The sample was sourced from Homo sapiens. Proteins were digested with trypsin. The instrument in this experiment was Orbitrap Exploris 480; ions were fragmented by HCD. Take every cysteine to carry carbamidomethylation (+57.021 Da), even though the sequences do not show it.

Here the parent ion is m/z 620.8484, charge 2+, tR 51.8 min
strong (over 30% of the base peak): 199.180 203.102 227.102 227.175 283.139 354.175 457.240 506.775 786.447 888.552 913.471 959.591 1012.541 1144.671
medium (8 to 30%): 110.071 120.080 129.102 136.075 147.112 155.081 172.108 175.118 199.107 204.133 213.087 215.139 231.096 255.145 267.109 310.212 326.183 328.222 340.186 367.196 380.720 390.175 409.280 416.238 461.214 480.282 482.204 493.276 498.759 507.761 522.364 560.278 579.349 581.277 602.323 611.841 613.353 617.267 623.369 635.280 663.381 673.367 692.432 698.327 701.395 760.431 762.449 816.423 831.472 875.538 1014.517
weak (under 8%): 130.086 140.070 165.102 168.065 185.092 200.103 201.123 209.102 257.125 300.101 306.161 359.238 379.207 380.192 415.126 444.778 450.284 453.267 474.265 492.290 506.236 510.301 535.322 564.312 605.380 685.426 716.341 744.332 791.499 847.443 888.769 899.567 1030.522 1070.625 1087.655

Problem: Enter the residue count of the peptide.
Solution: 11 residues.

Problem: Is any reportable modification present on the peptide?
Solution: None to report.

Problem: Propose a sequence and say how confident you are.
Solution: LLTPDVQDIAR
Posterior probability: 99%

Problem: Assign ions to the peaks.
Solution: 913.471 -> y8; 457.240 -> y8^2; 227.175 -> b2; 199.180 -> a2; 507.761 -> y9^2; 1014.517 -> y9; 602.323 -> y5; 701.395 -> y6; 816.423 -> y7; 175.118 -> y1; 498.759 -> y9-H2O^2; 328.222 -> b3; 611.841 -> prec-H2O^2; 310.212 -> b3-H2O; 564.312 -> y10^2; 359.238 -> y3; 474.265 -> y4

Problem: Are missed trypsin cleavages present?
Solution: None present.